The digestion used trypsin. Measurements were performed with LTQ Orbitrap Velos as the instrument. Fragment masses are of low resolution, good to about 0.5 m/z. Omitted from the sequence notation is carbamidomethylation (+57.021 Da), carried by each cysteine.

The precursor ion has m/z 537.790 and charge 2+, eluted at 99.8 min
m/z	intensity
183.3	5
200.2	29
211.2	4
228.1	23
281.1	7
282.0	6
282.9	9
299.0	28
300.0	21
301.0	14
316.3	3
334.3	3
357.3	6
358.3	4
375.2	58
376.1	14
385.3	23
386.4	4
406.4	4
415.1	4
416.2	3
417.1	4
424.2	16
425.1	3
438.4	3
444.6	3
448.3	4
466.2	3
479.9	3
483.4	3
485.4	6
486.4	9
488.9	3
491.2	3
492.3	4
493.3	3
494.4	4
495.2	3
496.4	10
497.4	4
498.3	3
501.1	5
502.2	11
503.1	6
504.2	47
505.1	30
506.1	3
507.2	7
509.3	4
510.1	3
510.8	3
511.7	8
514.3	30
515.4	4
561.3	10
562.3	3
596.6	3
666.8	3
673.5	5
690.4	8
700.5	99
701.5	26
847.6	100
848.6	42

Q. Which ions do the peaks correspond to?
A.
385.3 y3
514.3 y4
700.5 y5
847.6 y6
424.2 y6++
228.1 b2
375.2 b3
561.3 b4
690.4 b5
496.4 y4-H2O
211.2 b2-NH3
357.3 b3-H2O
200.2 a2
376.1 b3 13C
386.4 y3 13C
515.4 y4 13C
562.3 b4 13C
701.5 y5 13C
848.6 y6 13C

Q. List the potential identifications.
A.
#1 NLFWEPLR (near certain)

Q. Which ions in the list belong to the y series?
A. y3, y4, y5 and y6.

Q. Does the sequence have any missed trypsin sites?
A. Zero.